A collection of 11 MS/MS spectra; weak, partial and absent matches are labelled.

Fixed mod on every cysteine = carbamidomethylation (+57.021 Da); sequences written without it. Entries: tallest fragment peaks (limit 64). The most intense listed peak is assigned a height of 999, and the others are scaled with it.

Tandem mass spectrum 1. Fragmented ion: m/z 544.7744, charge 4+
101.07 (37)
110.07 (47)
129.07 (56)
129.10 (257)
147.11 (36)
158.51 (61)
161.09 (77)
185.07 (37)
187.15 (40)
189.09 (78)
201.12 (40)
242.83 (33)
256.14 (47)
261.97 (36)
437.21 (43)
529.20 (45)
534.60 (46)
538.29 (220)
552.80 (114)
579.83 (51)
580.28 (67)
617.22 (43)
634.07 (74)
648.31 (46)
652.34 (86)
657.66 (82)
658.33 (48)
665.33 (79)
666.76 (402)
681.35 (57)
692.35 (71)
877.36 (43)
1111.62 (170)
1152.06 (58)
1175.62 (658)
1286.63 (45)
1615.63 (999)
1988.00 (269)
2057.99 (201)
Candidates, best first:
1. TSLRDENGQAIRVETSM[+15.9949]PR, probability 90%
Backbone bonds with an ion: 5 of 18
Annotation: y9^2 552.80 | y10 1175.62 | y11^2 652.34 | y17 1988.00 | y18^3 692.35 | b2 189.09 | b8^2 437.21 | y10-CH4SO 1111.62 | y11-NH3 1286.63 | y18-NH3 2057.99 | a2 161.09 | immonium Q 101.07

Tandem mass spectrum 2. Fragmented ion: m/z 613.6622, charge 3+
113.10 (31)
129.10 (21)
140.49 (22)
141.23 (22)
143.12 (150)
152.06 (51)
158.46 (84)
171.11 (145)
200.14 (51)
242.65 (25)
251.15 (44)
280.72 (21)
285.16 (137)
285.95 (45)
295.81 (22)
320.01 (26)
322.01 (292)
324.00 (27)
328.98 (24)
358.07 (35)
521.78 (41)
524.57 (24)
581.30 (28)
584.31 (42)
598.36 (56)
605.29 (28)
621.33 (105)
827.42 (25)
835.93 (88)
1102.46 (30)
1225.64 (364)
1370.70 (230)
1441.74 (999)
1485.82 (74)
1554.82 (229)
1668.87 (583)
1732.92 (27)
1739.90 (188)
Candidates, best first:
1. VANLAEAQPDREIEKR, probability 90%
Backbone bonds with an ion: 7 of 15
Annotation: y8^2 521.78 | y10^2 621.33 | y11 1370.70 | y12 1441.74 | y13 1554.82 | y14 1668.87 | y15 1739.90 | b2 171.11 | b3 285.16 | b6-NH3 581.30 | a2 143.12

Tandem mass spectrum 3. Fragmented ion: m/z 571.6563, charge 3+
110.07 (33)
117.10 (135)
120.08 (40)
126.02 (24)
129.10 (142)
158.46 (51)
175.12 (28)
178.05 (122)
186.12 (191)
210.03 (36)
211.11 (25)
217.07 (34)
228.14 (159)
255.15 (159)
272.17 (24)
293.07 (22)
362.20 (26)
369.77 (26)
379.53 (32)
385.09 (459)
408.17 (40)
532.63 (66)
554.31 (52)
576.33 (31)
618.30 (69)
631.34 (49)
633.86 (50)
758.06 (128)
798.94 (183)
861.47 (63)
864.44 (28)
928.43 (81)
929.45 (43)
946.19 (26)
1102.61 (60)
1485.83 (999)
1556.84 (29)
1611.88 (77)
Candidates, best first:
1. VQGPTKLQGEVTISGAK, probability 90%
Backbone bonds with an ion: 5 of 16
Annotation: y4 362.20 | y6 576.33 | y9 861.47 | y11 1102.61 | y15 1485.83 | b2 228.14 | y1-H2O 129.10 | y16-NH3^2 798.94 | b2-NH3 211.11

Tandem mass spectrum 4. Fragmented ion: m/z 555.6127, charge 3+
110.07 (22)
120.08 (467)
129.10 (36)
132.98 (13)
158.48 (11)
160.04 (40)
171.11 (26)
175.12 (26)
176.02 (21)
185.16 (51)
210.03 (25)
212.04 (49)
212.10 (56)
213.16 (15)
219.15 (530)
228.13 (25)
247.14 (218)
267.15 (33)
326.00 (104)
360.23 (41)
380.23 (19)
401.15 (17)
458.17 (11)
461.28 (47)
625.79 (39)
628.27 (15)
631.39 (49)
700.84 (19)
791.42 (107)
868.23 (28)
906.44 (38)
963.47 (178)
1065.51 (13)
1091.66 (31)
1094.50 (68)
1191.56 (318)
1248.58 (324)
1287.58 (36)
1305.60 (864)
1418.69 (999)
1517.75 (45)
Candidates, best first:
1. FVIGGPMGDCGLTGRK, probability 99%
Backbone bonds with an ion: 12 of 15
Annotation: y4 461.28 | y6 631.39 | y7 791.42 | y8 906.44 | y9 963.47 | y10 1094.50 | y11 1191.56 | y12 1248.58 | y14 1418.69 | y15 1517.75 | b2 247.14 | b3 360.23 | b13 1305.60 | y1-H2O 129.10 | y14-H2O^2 700.84 | b13-H2O 1287.58 | a2 219.15 | internal-IG 171.11 | internal-VI-CO 185.16 | internal-GGP 212.10 | internal-VI 213.16 | internal-IGG 228.13 | internal-PMGD 401.15 | immonium F 120.08

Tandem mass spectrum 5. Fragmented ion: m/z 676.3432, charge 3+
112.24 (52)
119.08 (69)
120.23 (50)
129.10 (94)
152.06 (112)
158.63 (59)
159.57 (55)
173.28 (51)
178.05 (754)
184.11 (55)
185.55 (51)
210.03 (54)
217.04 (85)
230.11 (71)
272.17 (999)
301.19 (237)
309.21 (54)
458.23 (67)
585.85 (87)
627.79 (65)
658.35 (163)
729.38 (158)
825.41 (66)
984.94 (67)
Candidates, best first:
1. AKQAELQQTNDAATVADPR, probability 60%
2. anything else, probability 40%
Annotation: y2 272.17 | y4 458.23 | y6 658.35 | y7 729.38

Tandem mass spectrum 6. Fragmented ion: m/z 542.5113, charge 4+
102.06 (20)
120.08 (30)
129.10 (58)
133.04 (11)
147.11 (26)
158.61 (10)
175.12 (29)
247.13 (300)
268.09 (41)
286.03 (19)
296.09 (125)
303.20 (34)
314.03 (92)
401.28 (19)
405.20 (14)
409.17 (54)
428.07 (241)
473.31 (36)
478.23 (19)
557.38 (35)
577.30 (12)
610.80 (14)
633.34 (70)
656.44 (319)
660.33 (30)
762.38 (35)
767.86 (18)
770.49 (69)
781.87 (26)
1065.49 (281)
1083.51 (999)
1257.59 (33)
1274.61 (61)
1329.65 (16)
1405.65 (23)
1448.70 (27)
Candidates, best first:
1. FKDDVNEVRNGMECGIGVK, probability 90%
Backbone bonds with an ion: 10 of 18
Annotation: y1 147.11 | y3 303.20 | y5 473.31 | y6 633.34 | y7 762.38 | y11^2 610.80 | y12^2 660.33 | y13 1448.70 | y14^2 781.87 | b11 1274.61 | b12 1405.65 | b13^2 767.86 | y1-H2O 129.10 | b11-NH3 1257.59 | immonium E 102.06 | immonium F 120.08 | immonium C(cam) 133.04

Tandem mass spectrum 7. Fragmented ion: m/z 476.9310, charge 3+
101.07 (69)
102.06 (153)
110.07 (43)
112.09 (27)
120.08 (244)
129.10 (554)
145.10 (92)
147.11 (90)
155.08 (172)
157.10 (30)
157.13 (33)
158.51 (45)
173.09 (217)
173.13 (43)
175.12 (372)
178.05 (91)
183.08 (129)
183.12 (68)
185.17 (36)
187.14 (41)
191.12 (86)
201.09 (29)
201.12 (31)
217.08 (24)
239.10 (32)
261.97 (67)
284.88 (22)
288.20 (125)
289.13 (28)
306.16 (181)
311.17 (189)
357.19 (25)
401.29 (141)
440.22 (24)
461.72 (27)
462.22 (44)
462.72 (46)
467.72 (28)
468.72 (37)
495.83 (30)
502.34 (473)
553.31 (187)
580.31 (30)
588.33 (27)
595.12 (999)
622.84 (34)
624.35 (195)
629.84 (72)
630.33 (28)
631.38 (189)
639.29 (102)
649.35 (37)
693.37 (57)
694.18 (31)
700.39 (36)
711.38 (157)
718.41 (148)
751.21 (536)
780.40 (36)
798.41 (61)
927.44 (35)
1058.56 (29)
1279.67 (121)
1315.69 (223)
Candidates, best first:
1. IARPDASSETLIR, probability 99%
Backbone bonds with an ion: 10 of 12
Annotation: y1 175.12 | y2 288.20 | y3 401.29 | y4 502.34 | y5 631.38 | y6 718.41 | y11^2 622.84 | y12 1315.69 | b5 553.31 | b6 624.35 | b7 711.38 | b8 798.41 | b9 927.44 | y6-H2O 700.39 | y12-H2O^2 649.35 | b7-H2O 693.37 | b8-H2O 780.40 | a2 157.13 | internal-ARPD 440.22 | immonium E 102.06 | immonium R-NH3 112.09

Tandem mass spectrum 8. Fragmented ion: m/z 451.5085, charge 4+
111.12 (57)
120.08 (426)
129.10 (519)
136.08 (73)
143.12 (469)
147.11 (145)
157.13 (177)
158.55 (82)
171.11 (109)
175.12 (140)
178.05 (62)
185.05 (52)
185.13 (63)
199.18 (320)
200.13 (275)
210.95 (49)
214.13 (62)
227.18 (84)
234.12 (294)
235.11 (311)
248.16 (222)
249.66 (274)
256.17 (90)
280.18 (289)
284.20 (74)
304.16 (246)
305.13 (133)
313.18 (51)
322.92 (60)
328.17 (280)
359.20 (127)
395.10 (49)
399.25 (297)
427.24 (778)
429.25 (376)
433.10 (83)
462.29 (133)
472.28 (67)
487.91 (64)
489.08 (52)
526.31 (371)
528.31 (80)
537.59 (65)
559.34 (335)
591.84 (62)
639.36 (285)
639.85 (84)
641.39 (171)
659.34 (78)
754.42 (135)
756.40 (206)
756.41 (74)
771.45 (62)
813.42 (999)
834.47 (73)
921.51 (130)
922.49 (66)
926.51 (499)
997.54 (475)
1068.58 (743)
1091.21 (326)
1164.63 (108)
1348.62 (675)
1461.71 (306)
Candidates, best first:
1. GRNVVLDKSFGAPTITK, probability 99%
Backbone bonds with an ion: 12 of 16
Annotation: y1 147.11 | y2 248.16 | y4 462.29 | y5 559.34 | y5^2 280.18 | y8 834.47 | y9 921.51 | y11 1164.63 | y12^2 639.36 | b2 214.13 | b3 328.17 | b4 427.24 | b5 526.31 | b7 754.42 | y1-H2O 129.10 | a4 399.25 | immonium F 120.08

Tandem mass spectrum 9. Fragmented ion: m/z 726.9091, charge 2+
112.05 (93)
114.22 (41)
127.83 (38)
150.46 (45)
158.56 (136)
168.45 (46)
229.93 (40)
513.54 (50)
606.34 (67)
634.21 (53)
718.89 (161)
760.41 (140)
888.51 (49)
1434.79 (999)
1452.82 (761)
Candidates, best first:
1. QLVSHKAIMVNGR, probability 90%
Backbone bonds with an ion: 3 of 12
Annotation: y7 760.41 | y8 888.51 | y11^2 606.34 | p 1452.82

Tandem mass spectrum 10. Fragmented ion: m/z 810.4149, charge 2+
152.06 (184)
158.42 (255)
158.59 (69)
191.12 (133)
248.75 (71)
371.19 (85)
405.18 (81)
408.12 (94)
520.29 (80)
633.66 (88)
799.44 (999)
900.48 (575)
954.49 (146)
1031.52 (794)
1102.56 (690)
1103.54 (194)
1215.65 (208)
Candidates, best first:
1. AFGELAMTPQSQALR, probability 90%
Backbone bonds with an ion: 5 of 14
Annotation: y7 799.44 | y8 900.48 | y9 1031.52 | y10 1102.56 | y11 1215.65 | b4 405.18 | a2 191.12 | internal-GELA 371.19

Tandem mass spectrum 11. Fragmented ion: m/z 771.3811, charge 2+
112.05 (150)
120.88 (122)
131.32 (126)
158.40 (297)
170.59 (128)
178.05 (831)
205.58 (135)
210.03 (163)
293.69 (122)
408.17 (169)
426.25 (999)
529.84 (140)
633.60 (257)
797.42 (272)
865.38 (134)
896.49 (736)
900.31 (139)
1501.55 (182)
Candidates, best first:
1. SDNDTIVAQATPPGR, probability 60%
2. anything else, probability 40%
Annotation: y4 426.25 | y8 797.42 | y9 896.49

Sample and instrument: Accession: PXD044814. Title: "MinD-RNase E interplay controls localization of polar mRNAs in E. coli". The sample originates from Escherichia coli. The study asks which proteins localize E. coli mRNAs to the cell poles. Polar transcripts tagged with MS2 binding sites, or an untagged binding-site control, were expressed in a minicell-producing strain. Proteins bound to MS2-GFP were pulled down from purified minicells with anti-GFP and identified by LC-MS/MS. Digested with trypsin. The measurements were made on Q Exactive Plus. Multiply charged fragments may be listed at their singly charged m/z, since the data were charge-deconvoluted.